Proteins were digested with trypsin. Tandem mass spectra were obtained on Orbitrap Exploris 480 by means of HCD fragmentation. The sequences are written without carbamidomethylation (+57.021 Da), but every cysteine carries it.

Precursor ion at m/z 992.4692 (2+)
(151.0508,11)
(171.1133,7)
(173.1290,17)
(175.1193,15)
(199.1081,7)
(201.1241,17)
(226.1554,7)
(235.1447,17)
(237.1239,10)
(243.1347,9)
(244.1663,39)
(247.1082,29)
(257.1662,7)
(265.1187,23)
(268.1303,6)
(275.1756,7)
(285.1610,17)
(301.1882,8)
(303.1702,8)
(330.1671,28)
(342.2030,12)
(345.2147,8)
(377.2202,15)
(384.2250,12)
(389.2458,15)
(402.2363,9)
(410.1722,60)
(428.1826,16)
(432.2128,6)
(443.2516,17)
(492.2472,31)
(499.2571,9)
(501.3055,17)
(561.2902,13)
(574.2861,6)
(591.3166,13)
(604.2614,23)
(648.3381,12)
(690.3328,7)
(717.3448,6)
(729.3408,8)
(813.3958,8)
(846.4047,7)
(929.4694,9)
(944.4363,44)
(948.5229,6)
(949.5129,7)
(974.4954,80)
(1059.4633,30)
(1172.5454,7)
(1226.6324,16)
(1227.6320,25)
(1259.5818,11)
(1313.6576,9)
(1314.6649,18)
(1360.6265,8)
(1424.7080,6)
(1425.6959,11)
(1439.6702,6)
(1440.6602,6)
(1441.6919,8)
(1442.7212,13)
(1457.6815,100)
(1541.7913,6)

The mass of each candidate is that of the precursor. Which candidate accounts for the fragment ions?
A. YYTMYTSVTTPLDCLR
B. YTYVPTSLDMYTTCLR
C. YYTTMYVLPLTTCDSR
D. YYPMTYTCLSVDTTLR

Best fit: B
b and y ion matches: 3 for A, 11 for B, 2 for C and 2 for D.

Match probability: 99%
Ion assignments:
ion	m/z
y(1)	175.1193
a(2)	237.1239
b(2)-18	247.1082
b(2)	265.1187
b(3)-18	410.1722
b(3)	428.1826
y(12)(2+)	729.3408
y(6)	813.3958
y(7)	944.4363
y(8)	1059.4633
y(9)	1172.5454
y(10)	1259.5818
y(11)	1360.6265
y(12)-18	1439.6702
y(12)-17	1440.6602
y(12)	1457.6815
Probable second peptide in the scan: SIELVQSPVIEDVSADGPK/2 at m/z 992.02, with b(2) 201.1241, y(2) 244.1663, y(3) 301.1882, b(3) 330.1671, b(4) 443.2516, y(6) 574.2861, y(12) 1226.6324, y(13) 1313.6576